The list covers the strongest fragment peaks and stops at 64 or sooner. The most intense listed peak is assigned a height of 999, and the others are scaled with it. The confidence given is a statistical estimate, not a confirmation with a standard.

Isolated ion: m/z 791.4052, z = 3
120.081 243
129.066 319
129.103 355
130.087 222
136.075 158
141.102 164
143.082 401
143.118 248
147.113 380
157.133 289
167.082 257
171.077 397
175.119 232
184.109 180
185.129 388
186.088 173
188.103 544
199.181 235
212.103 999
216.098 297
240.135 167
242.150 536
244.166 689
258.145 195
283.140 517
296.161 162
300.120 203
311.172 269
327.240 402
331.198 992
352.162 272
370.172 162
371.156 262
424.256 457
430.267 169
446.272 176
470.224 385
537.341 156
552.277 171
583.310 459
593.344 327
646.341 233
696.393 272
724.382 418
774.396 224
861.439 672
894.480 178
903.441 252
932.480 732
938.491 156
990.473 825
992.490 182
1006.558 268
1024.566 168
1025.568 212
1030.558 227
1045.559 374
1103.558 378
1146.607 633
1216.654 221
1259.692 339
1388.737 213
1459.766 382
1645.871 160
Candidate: NTPNASAASVAELTLAHMFAISR
Estimated probability: 0.99
Formula: C102H166N30O33S
Monoisotopic mass: 2371.1954 Da
Precursor mass error: -0.7 ppm
Explained intensity: 33%
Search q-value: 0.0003
Explained peaks:
120.081,Imm-F
175.119,y1
188.103,a2
216.098,b2
240.135,int. ASV-H2O
258.145,int. ASV
283.140,int. PNA
370.172,int. PNAS
446.272,y4
593.344,y5
724.382,y6
861.439,y7
894.480,y17^2+
932.480,y8
1045.559,y9
1146.607,y10
1259.692,y11
1388.737,y12
1459.766,y13
1645.871,y15

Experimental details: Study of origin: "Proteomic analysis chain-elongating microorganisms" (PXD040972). The sample: organism: Clostridium kluyveri-dominated enrichment culture; material: cell pellet; medium: mineral medium. Digestion protease: trypsin. Fragment spectra were generated by HCD and measured on Q Exactive.